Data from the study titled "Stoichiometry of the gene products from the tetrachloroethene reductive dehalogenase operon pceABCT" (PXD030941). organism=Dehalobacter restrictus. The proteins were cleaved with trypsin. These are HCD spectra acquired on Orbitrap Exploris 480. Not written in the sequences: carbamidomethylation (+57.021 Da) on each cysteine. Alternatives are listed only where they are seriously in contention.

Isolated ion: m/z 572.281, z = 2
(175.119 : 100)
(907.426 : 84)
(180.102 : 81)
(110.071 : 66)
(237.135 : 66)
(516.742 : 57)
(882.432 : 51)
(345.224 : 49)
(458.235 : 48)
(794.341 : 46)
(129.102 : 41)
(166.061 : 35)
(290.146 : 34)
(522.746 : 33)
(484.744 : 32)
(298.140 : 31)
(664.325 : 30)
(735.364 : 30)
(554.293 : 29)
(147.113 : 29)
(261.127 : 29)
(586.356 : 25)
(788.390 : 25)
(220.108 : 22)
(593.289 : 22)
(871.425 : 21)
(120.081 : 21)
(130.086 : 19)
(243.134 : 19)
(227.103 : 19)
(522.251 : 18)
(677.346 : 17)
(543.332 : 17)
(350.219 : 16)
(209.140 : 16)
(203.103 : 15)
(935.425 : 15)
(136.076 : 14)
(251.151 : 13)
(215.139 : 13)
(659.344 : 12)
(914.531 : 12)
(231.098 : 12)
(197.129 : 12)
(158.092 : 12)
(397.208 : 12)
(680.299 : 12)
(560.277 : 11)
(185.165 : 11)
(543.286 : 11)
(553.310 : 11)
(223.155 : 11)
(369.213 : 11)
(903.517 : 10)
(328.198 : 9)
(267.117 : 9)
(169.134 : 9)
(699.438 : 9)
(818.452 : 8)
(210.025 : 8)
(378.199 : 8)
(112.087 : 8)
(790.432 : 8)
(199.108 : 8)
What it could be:
#1 VHLNFQDDR - 0.99
Modifications: none
Calculated monoisotopic mass: 1142.5469 Da
From protein: histidine kinase (GQ588_07475, A0A857DIN9)
Residues: 304-312
Organism: Dehalobacter restrictus
Observed mass: 1142.547 Da
Order not fixed by the main ion series: Q6-D7
Marked peaks: 110.071 is immonium H; 112.087 is immonium R-NH3; 120.081 is immonium F; 158.092 is y1-NH3; 175.119 is y1; 209.140 is a2; 237.135 is b2; 267.117 is y4^2; 290.146 is y2; 350.219 is b3; 522.746 is y8^2; 680.299 is y5; 794.341 is y6; 907.426 is y7
Another precursor seems to contribute: IM(+15.99)FAAAGSSSGK, charge 2, m/z 571.78; its peaks: 147.113 is y1; 261.127 is b2; 378.199 is y4; 522.251 is y6; 593.289 is y7; 664.325 is y8; 735.364 is y9; 882.432 is y10